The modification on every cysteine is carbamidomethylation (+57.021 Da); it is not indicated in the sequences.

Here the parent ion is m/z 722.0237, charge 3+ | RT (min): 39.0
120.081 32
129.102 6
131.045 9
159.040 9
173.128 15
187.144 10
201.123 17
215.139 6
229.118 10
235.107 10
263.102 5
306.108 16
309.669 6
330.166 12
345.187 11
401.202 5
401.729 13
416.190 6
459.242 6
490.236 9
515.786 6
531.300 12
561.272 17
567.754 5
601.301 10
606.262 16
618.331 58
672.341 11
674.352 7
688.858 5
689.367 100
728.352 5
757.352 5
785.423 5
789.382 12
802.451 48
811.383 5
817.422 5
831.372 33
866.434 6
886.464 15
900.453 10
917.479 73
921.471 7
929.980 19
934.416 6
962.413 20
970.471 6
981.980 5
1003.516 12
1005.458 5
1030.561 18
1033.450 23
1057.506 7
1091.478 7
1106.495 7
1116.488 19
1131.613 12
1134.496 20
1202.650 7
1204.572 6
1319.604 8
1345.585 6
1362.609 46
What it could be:
- [Carbamyl]-DFSGRPQMATLDIASNNRK [99%]
Modifications: carbamylation on the N-terminus
Formula: C89H146N30O31S
Precursor mass error: +0.1 ppm
From protein: Steroid 17-alpha-hydroxylase/17,20 lyase (CYP17A1, P05093)
Residues: 92-110
Measured neutral mass: 2163.049 Da
Order not shown by the fragments: G4-R5, P6-Q7, N16-K19
Annotation: 120.08 [imm F]; 129.10 [y1-H2O]; 131.05 [a1]; 159.04 [b1]; 187.14 [int TL-CO]; 201.12 [int LD-CO]; 215.14 [int TL]; 229.12 [int LD]; 235.11 [int FS]; 306.11 [b2]; 309.67 [y5^2]; 330.17 [int TLD]; 345.19 [y6^2]; 401.20 [int ATLD]; 401.73 [y7^2]; 416.19 [b7^2]; 459.24 [y8^2]; 515.79 [y9^2]; 531.30 [y4]; 567.75 [b10^2]; 601.30 [y5-NH3]; 606.26 [b5]; 618.33 [y5]; 672.34 [y6-NH3]; 689.37 [y6]; 785.42 [y7-NH3]; 802.45 [y7]; 831.37 [b7]; 886.46 [y16^2]; 900.45 [y8-NH3]; 917.48 [y8]; 921.47 [y17-NH3^2]; 929.98 [y17^2]; 934.42 [a8]; 962.41 [b8]; 1003.52 [y18^2]; 1005.46 [a9]; 1030.56 [y9]; 1033.45 [b9]; 1116.49 [b10-H2O]; 1131.61 [y10]; 1134.50 [b10]; 1202.65 [y11]; 1345.59 [b12-NH3]; 1362.61 [b12]

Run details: The biological material was derived from Homo sapiens. Experimental condition: clinical group: histologically normal; time: fetal; material: testis; extract: basic reversed-phase peptide fractionation; method: basic reversed-phase fractionation, LTQ Orbitrap Elite; fraction: 05. For digestion, trypsin was used. Frag. method: HCD.